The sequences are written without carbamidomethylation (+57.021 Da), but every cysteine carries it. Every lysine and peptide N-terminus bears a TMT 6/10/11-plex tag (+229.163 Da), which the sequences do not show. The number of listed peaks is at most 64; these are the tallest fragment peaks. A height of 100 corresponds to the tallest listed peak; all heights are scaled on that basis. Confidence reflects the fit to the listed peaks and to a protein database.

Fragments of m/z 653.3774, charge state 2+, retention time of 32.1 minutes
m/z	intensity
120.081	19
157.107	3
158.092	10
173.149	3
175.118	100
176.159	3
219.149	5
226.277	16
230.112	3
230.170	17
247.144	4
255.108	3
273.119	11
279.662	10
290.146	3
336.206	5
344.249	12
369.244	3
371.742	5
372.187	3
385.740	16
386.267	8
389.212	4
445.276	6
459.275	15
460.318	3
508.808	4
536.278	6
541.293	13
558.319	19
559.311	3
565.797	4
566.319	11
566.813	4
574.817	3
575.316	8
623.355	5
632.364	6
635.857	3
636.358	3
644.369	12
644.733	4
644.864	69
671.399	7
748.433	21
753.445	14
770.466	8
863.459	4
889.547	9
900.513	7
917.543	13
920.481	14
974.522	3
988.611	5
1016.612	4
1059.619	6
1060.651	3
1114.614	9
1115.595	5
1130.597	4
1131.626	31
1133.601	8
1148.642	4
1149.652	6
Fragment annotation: {"175.12": "y1", "290.15": "y2", "389.21": "y3", "536.28": "y4", "748.43": "y6", "863.46": "y7", "920.48": "y8", "386.27": "b1", "558.32": "b3", "671.40": "b4", "336.21": "b4^2", "770.47": "b5", "385.74": "b5^2", "917.54": "b6", "459.28": "b6^2", "1016.61": "b7", "508.81": "b7^2", "1131.63": "b8", "566.32": "b8^2", "157.11": "y1-H2O", "158.09": "y1-NH3", "273.12": "y2-NH3", "372.19": "y3-NH3", "541.29": "b3-NH3", "753.45": "b5-NH3", "900.51": "b6-NH3", "1114.61": "b8-NH3", "889.55": "a6", "988.61": "a7", "644.37": "p-H2O^2", "644.86": "p-NH3^2", "219.15": "internal-VF-CO", "247.14": "internal-VF", "120.08": "F immonium", "230.17": "intact tag"}
Best match: RGDIVFVDR 0.99
Mods: only the fixed ones | Calculated mass: 1304.7404 Da | Mass error: -0.1 ppm | Matched intensity: 77% | Bond coverage: 8 of 8 | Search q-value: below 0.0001 | Neutral mass: 1304.740 Da

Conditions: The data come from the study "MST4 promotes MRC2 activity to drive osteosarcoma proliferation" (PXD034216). The sample was obtained from Homo sapiens. Recorded for this sample: strain: SaOS-2; material: osteosarcoma cells; tmt mix: MST4 overexpression and empty vector control, three replicates each. The digest was prepared with trypsin. Instrument: Orbitrap Fusion, HCD.